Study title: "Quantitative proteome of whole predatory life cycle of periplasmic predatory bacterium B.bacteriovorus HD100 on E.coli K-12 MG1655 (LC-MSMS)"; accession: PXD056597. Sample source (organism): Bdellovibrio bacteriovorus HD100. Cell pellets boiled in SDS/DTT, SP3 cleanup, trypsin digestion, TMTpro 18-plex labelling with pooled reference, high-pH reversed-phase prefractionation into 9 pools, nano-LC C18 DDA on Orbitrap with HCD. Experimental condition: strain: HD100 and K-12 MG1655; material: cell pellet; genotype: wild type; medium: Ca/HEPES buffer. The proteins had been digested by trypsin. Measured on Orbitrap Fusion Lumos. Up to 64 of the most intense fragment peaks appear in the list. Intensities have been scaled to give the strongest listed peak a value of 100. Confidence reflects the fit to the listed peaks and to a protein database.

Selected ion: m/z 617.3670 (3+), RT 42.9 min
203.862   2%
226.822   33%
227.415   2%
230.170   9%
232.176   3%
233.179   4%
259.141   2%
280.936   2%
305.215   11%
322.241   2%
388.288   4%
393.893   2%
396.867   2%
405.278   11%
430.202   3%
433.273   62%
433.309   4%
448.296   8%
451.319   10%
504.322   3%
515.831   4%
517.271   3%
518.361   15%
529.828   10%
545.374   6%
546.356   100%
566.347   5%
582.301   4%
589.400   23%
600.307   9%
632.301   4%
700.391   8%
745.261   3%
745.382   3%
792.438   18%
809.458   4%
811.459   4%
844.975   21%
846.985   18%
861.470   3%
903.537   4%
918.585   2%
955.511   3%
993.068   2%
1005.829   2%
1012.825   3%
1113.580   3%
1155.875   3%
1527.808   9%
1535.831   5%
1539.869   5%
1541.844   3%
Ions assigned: 305.215 -> intact tag | 433.309 -> y1-H2O | 448.296 -> b3++ | 451.319 -> y1 | 529.828 -> b4++ | 566.347 -> y2 | 700.391 -> b7++ | 792.438 -> y4 | 955.511 -> y5 | 1113.580 -> y7
Likeliest peptide: (+304.21)-K(+304.21)GTYPEDK(+304.21)
Estimated confidence: 0.90
Formula: C65[13C]21H139N13[15N]6O24
Theoretical neutral mass: 1849.0767 Da
Mass error: +1.3 ppm
Intensity explained: 16%
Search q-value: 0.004
Taxon: Bdellovibrio bacteriovorus
Order not shown by the fragments: G2-T3, P5-E6